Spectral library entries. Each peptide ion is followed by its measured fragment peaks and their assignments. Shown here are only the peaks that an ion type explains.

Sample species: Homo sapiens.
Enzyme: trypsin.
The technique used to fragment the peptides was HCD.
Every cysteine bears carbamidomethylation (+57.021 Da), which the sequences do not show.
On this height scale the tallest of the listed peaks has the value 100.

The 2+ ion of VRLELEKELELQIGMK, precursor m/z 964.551
129.10 → 15 "y_1-H2O"
130.09 → 9 "y_1-NH3"
147.11 → 20 "y_1"
214.15 → 6 "internal LQ-CO"
239.15 → 18 "b_2-NH3"
242.15 → 15 "internal LQ"
243.13 → 10 "internal LE"
256.18 → 15 "b_2"
278.15 → 15 "y_2"
335.17 → 100 "y_3"
448.26 → 78 "y_4"
498.30 → 27 "b_4"
559.29 → 17 "y_5-NH3"
576.32 → 22 "y_5"
611.39 → 15 "b_5"
676.89 → 12 "b_11(2+)"
689.40 → 40 "y_6"
732.42 → 13 "b_12-NH3(2+)"
740.43 → 53 "b_6"
740.92 → 28 "b_12(2+)"
797.47 → 23 "b_13(2+)"
816.97 → 7 "b_14-H2O(2+)"
817.47 → 9 "b_14-NH3(2+)"
818.45 → 19 "y_7"
825.97 → 24 "b_14(2+)"
868.53 → 23 "b_7"
891.50 → 21 "b_15(2+)"
891.99 → 28 "b_15(2+) M+1"
931.53 → 16 "y_8"
955.54 → 31 "prec-H2O(2+)"
956.04 → 88 "prec-NH3(2+)"
997.57 → 21 "b_8"
1060.58 → 13 "y_9"
1110.65 → 21 "b_9"
1188.68 → 15 "y_10"
1211.71 → 6 "a_10"
1239.70 → 44 "b_10"
1324.78 → 8 "a_11"
1352.78 → 29 "b_11"
1430.79 → 9 "y_12"
1480.84 → 50 "b_12"
1565.93 → 14 "a_13"
1593.92 → 35 "b_13"
1650.95 → 8 "b_14"
1672.92 → 9 "y_14"
ID confidence: almost certain, 99%

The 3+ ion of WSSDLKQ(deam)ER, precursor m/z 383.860
159.09 → 74 "imm(W)"
175.12 → 41 "y_1"
272.09 → 8 "internal SSD-H2O"
272.64 → 19 "y_4-NH3(2+)"
281.16 → 21 "y_4(2+)"
286.15 → 9 "y_2-H2O"
290.10 → 15 "internal SSD"
304.16 → 28 "y_2"
337.70 → 74 "y_5(2+)"
378.19 → 18 "prec-NH3(3+)"
395.21 → 9 "y_6(2+)"
415.20 → 15 "y_3-H2O"
433.21 → 100 "y_3"
438.73 → 26 "y_7(2+)"
473.24 → 16 "y_8-H2O(2+)"
482.25 → 52 "y_8(2+)"
561.31 → 60 "y_4"
674.39 → 17 "y_5"
789.42 → 15 "y_6"
ID confidence: almost certain, 99%

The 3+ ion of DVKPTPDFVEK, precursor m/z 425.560
120.08 → 43 "imm(F)"
129.10 → 66 "y_1-H2O"
130.09 → 15 "y_1-NH3"
147.11 → 23 "y_1"
171.11 → 7 "internal PT-CO"
187.11 → 100 "a_2"
199.11 → 10 "internal PT"
213.09 → 26 "internal PD"
215.10 → 17 "b_2"
219.15 → 11 "internal FV-CO"
226.16 → 11 "internal KP"
235.11 → 5 "internal DF-CO"
247.15 → 8 "internal FV"
258.15 → 34 "y_2-H2O"
262.15 → 5 "b_5-H2O(2+)"
263.10 → 11 "internal DF"
276.16 → 30 "y_2"
309.19 → 7 "internal KPT-H2O"
325.19 → 5 "b_3-H2O"
327.20 → 14 "internal KPT"
343.20 → 4 "b_3"
360.16 → 17 "internal PDF"
362.17 → 5 "internal DFV"
367.69 → 37 "y_6(2+)"
375.22 → 30 "y_3"
411.19 → 8 "internal PTPD"
440.25 → 6 "b_4"
459.22 → 6 "internal PDFV"
521.79 → 7 "y_9-H2O(2+)"
522.29 → 49 "y_4"
530.79 → 17 "y_9(2+)"
541.30 → 41 "b_5"
588.27 → 4 "internal PDFVE"
619.31 → 4 "y_5-H2O"
637.32 → 46 "y_5"
716.36 → 10 "y_6-H2O"
734.37 → 43 "y_6"
753.38 → 13 "b_7"
914.46 → 6 "y_8-H2O"
932.47 → 10 "y_8"
ID confidence: almost certain, 99%

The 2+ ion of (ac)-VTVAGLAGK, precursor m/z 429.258
114.09 → 100 "a_1"
129.10 → 17 "y_1-H2O"
130.09 → 15 "y_1-NH3"
143.12 → 2 "internal VA-CO"
147.11 → 25 "y_1"
171.11 → 5 "internal VA"
173.13 → 7 "internal TV-CO"
186.12 → 3 "y_2-H2O"
201.12 → 4 "internal TV"
204.13 → 17 "y_2"
215.14 → 40 "a_2"
225.12 → 37 "b_2-H2O"
228.13 → 7 "internal VAG"
242.15 → 8 "internal AGL"
243.13 → 31 "b_2"
275.17 → 27 "y_3"
299.17 → 3 "internal GLAG"
313.19 → 5 "internal AGLA"
324.19 → 6 "b_3-H2O"
329.18 → 4 "internal TVAG"
341.22 → 4 "internal VAGL"
342.21 → 3 "b_3"
388.26 → 5 "y_4"
413.24 → 3 "b_4"
442.27 → 3 "a_5"
445.28 → 17 "y_5"
470.27 → 5 "b_5"
516.31 → 49 "y_6"
615.38 → 46 "y_7"
698.42 → 3 "y_8-H2O"
716.43 → 33 "y_8"
ID confidence: almost certain, 99%

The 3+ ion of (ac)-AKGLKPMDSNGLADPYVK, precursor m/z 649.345
129.10 → 51 "y_1-H2O"
130.09 → 9 "y_1-NH3"
136.08 → 17 "imm(Y)"
143.12 → 3 "internal GL-CO"
147.11 → 10 "y_1"
171.11 → 3 "internal GL"
202.08 → 2 "internal SN"
213.09 → 2 "internal DP"
225.12 → 3 "b_2-NH3"
228.17 → 3 "y_2-H2O"
233.13 → 14 "internal PY-CO"
242.15 → 19 "b_2"
246.18 → 19 "y_2"
261.13 → 28 "internal PY"
299.17 → 18 "b_3"
344.13 → 11 "internal PMD"
360.20 → 18 "internal PYV"
376.15 → 3 "internal DPY"
384.26 → 4 "a_4"
412.26 → 4 "b_4"
506.30 → 100 "y_4"
621.33 → 3 "y_5"
692.36 → 22 "y_6"
805.45 → 3 "y_7"
862.47 → 5 "y_8"
ID confidence: almost certain, 99%